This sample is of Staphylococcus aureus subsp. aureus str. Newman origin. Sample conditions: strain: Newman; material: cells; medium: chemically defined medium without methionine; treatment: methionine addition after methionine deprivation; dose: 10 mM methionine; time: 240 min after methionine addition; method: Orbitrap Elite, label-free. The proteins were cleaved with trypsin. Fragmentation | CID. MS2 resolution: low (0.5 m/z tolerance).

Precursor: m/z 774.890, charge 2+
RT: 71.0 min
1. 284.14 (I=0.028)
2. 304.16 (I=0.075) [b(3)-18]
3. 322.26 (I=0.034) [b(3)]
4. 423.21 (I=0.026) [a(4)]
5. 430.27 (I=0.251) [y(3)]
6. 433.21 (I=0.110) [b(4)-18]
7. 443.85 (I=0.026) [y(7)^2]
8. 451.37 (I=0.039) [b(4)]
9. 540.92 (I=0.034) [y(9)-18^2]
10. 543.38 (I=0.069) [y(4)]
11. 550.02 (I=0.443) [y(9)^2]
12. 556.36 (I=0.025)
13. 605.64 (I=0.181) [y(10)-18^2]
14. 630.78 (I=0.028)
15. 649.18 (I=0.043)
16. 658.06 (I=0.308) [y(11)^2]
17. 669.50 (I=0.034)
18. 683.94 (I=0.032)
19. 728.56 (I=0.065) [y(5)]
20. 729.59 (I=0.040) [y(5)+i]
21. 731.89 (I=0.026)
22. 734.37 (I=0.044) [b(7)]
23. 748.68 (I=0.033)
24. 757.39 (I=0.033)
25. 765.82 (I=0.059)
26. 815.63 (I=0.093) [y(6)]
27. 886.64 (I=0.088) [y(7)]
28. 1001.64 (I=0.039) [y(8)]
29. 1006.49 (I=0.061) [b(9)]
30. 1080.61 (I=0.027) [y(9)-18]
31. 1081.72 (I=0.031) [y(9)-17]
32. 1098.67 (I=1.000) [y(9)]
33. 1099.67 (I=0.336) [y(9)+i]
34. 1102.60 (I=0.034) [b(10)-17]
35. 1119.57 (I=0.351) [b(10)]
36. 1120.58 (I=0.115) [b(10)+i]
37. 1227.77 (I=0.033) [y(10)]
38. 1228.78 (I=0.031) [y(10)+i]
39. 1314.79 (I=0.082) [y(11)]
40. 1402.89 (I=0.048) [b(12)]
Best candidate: SFSEPDASK(+57.02)LPWK
ID confidence: 0.90
Alternative assignments: -
Molecular formula: C71H105N17O22; Intensity explained: 92%; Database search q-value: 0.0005